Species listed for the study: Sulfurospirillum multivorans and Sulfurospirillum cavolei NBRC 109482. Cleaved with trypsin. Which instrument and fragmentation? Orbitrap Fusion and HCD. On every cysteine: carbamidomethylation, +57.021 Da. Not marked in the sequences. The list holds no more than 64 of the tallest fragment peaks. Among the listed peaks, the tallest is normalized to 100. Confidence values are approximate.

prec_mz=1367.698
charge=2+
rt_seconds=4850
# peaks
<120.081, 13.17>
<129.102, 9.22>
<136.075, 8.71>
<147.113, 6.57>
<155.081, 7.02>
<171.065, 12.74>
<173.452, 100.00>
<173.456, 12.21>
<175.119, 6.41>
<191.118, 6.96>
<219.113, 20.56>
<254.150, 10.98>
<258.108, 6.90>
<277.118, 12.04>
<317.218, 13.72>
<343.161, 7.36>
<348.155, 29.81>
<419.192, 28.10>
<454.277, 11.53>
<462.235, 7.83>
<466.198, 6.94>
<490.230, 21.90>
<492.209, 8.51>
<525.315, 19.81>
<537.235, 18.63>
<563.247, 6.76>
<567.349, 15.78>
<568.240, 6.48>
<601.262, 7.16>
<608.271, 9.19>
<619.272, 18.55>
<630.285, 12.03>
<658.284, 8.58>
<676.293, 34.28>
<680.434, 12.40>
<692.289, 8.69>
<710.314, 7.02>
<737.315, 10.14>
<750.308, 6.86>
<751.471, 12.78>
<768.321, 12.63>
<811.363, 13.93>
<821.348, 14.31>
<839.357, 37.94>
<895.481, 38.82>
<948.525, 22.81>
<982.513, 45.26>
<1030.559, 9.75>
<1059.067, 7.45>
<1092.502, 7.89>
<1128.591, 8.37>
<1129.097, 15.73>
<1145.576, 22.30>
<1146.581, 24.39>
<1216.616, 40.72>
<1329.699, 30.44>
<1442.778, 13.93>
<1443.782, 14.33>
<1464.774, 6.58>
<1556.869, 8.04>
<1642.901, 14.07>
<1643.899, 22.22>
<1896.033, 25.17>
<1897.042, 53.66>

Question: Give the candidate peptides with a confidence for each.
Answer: AFEAAEGYPGVSLIIAYSPCIAHGIK
Estimated probability: 99%

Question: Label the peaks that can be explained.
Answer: 120.081 is immonium F, 129.102 is y1-H2O, 136.075 is immonium Y, 147.113 is y1, 155.081 is PG internal, 191.118 is a2, 219.113 is b2, 254.150 is PGV internal, 258.108 is AEG internal, 277.118 is FE internal, 317.218 is y3, 348.155 is b3, 419.192 is b4, 454.277 is y4, 462.235 is a5, 490.230 is b5, 525.315 is y5, 567.349 is PGVSLI internal, 601.262 is b6-H2O, 619.272 is b6, 658.284 is b7-H2O, 676.293 is b7, 811.363 is a8, 821.348 is b8-H2O, 839.357 is b8, 895.481 is y8, 948.525 is y18²⁺, 982.513 is y9, 1092.502 is b11, 1145.576 is y10, 1146.581 is y10 13C, 1216.616 is y11, 1329.699 is y12, 1442.778 is y13, 1443.782 is y13 13C, 1642.901 is y15, 1643.899 is y15 13C, 1896.033 is y18, 1897.042 is y18 13C

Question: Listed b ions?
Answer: b2, b3, b4, b5, b6, b7, b8 and b11.

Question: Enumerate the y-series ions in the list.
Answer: y1, y3, y4, y5, y8, y9, y10, y11, y12, y13, y15 and y18.

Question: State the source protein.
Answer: Pyruvate-ferredoxin/flavodoxin oxidoreductase (por, A0AA86AQI5, Sulfurospirillum multivorans), residues 1060 to 1085.